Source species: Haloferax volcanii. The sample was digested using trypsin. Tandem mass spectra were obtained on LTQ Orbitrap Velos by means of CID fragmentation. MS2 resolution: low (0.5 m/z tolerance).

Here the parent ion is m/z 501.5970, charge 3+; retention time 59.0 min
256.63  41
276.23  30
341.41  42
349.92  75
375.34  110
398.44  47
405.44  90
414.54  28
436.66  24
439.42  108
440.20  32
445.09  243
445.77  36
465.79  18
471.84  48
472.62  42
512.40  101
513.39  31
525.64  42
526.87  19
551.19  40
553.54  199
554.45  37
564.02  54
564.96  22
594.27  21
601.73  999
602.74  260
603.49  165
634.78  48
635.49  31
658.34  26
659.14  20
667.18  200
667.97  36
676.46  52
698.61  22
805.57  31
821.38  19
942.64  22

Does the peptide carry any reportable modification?
Modifications to report: none.

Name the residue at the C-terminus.
Arginine (R)

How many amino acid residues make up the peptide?
Length: 12 residues.

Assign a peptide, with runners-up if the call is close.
{"GIKVYDEWHVTR": "secure"}

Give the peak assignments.
y2 276.23
y3 375.34
y4 512.40
y5 698.61
y5++ 349.92
y6++ 414.54
y7 942.64
y7++ 471.84
y8++ 553.54
y10++ 667.18
y10+++ 445.09
b4 398.44
b6 676.46
b7 805.57
y6-H2O++ 405.44
y4 isotope 513.39

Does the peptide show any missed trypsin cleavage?
The peptide has 1, after K3.

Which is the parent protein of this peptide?
succinate dehydrogenase (JK351_05205, A0A8T5CNG6), residues 144 to 155; number of other genes with the same peptide: 1.

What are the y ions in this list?
y2, y3, y4, y5, y6, y7, y8 and y10.

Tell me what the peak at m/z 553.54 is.
At m/z 553.54 the ion is y8++, which denotes the last 8 residues (YDEWHVTR), charge 2+.